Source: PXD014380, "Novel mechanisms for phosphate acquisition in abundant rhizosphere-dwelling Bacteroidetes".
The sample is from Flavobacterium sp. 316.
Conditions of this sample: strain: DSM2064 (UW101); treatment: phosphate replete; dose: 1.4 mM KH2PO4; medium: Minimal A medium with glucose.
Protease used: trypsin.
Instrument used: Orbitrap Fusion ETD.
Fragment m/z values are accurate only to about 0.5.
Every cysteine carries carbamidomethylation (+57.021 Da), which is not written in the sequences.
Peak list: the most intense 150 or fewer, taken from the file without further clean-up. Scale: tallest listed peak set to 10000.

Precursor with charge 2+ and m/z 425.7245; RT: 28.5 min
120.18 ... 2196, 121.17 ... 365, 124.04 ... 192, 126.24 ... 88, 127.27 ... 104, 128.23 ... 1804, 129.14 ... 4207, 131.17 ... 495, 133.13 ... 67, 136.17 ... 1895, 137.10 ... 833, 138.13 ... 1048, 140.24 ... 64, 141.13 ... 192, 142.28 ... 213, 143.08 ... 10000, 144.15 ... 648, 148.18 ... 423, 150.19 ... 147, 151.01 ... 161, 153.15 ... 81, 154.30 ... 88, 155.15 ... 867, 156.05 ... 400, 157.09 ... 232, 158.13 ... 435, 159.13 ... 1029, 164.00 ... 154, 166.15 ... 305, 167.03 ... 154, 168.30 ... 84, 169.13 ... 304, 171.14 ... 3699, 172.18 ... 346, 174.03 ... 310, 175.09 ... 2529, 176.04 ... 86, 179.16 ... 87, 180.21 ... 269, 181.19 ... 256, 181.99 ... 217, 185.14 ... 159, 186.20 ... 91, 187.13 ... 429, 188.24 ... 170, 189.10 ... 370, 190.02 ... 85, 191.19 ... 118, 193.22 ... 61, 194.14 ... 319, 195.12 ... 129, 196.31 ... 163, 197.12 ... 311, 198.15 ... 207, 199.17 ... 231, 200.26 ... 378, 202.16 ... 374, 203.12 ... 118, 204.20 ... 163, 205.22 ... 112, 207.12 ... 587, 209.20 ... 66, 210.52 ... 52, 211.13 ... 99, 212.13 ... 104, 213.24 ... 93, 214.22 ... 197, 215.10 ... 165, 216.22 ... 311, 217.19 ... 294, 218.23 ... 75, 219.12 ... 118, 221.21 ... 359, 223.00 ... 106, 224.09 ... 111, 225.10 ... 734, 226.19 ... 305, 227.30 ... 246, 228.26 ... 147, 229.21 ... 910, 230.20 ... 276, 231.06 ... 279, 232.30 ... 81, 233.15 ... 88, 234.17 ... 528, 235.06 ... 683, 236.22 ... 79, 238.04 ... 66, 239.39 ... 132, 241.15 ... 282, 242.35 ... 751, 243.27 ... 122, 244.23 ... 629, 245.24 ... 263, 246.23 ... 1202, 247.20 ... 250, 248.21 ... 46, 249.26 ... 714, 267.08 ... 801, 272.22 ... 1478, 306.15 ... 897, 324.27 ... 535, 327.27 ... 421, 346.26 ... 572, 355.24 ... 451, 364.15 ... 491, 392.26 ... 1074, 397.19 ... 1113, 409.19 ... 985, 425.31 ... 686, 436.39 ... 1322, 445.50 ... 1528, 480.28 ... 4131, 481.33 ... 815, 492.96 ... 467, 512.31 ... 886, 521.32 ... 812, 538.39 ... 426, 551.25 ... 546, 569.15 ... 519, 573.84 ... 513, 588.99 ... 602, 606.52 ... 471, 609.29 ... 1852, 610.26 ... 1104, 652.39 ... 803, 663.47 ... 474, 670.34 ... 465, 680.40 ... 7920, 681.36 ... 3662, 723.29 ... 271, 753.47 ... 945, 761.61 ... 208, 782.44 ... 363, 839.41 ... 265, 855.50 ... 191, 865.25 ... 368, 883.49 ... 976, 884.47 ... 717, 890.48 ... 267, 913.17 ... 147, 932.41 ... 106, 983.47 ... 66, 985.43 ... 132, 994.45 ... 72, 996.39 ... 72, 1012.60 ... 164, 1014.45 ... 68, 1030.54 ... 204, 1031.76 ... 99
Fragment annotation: y(1)+ +R at 175.09, y(2)+ +A at 246.23, y(3)+ +Y at 409.19, y(4)+ +A at 480.28, y(5)+ +E at 609.29, y(6)+ +A at 680.40, b(2)+ +AV at 171.14, y(1)-NH3+ at 158.13, y(2)-NH3+ at 229.21, y(3)-NH3+ at 392.26, a(2)+ at 143.08, Y immonium at 136.17, y(4)+ 13C at 481.33, y(6)+ 13C at 681.36
Putative peptide: AVAEAYAR [99%]
Mods: none
Molecular formula: C37H59N11O12
Calculated monoisotopic mass: 849.4345 Da
Share of listed intensity explained: 42%
Bonds covered: 6 of 7
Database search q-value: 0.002
Neutral mass: 849.434 Da